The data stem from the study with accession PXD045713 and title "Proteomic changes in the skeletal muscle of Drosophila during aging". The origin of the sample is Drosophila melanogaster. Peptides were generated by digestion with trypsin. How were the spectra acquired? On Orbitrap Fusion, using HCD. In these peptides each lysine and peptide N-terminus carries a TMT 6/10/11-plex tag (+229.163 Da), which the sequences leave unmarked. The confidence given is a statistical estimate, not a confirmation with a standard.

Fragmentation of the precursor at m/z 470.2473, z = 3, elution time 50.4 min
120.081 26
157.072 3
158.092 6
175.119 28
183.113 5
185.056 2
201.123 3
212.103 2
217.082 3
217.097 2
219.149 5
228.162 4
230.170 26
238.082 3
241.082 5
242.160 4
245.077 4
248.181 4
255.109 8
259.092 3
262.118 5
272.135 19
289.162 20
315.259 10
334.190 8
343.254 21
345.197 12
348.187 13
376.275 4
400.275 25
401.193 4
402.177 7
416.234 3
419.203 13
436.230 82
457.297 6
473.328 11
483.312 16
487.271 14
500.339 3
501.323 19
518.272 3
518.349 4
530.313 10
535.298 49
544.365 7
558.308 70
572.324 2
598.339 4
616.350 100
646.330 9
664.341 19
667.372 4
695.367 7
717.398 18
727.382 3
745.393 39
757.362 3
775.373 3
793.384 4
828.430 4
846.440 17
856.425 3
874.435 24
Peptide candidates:
- LGTDEEVFNR - 99%
Modifications: only the fixed ones | Theoretical neutral mass: 1407.7197 Da | Mass error: +0.3 ppm | Matched intensity: 73% | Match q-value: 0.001 | Source protein: Annexin B10 (AnxB10, P22465) | Protein's organism: Drosophila melanogaster | Observed mass: 1407.720 Da
Fragment matches:
120.081  imm. F
158.092  y(1)-NH3
175.119  y(1)
217.082  internal TD
230.170  intact tag
241.082  internal EE-H2O
245.077  internal DE
259.092  internal EE
262.118  internal FN
272.135  y(2)-NH3
289.162  y(2)
315.259  a(1)
343.254  b(1)
400.275  b(2)
419.203  y(3)-NH3
436.230  y(3)
473.328  a(3)
483.312  b(3)-H2O
501.323  b(3)
518.272  y(4)-NH3
535.298  y(4)
598.339  b(4)-H2O
616.350  b(4)
646.330  y(5)-H2O
664.341  y(5)
717.398  a(5)
727.382  b(5)-H2O
745.393  b(5)
775.373  y(6)-H2O
793.384  y(6)
846.440  a(6)
856.425  b(6)-H2O
874.435  b(6)